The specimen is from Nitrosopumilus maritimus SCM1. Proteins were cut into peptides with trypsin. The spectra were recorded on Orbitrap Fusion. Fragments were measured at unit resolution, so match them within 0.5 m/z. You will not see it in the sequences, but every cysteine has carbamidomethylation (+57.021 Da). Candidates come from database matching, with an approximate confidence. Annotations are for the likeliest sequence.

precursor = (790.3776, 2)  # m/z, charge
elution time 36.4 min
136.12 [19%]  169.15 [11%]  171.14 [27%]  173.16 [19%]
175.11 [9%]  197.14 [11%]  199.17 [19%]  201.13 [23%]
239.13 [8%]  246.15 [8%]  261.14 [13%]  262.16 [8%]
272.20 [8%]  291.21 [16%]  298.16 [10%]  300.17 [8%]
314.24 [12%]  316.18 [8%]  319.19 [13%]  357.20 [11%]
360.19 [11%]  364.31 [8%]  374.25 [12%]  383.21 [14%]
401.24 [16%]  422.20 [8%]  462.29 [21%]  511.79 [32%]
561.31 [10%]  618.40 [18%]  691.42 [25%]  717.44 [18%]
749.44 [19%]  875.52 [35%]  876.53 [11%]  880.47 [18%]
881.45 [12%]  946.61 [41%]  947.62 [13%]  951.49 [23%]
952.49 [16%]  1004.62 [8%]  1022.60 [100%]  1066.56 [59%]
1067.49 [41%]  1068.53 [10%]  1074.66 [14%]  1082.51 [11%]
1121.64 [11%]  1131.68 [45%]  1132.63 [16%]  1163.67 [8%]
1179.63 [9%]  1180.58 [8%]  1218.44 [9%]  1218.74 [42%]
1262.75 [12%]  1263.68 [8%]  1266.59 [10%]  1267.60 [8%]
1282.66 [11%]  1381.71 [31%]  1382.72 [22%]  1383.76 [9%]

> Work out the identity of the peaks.
175.11: y1
462.29: y3
749.44: y6
880.47: y7
951.49: y8
1066.56: y9
1179.63: y10
1266.59: y11
1381.71: y12
691.42: y12^2+
199.17: b2
314.24: b3
401.24: b4
383.21: b4-18
171.14: a2
881.45: y7 isotope
952.49: y8 isotope
1067.49: y9 isotope
1180.58: y10 isotope
1267.60: y11 isotope
1382.72: y12 isotope

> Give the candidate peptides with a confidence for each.
VVDSIDAMTADWTR (prob. 99%)

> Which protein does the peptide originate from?
GMP synthase [glutamine-hydrolyzing] (guaA, A9A5Z1), residues 456 to 469.

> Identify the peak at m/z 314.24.
m/z 314.24: b3, the first 3 residues (VVD), charge 1+.

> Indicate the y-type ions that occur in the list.
y1, y3, y6, y7, y8, y9, y10, y11 and y12.

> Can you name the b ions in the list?
b2, b3 and b4.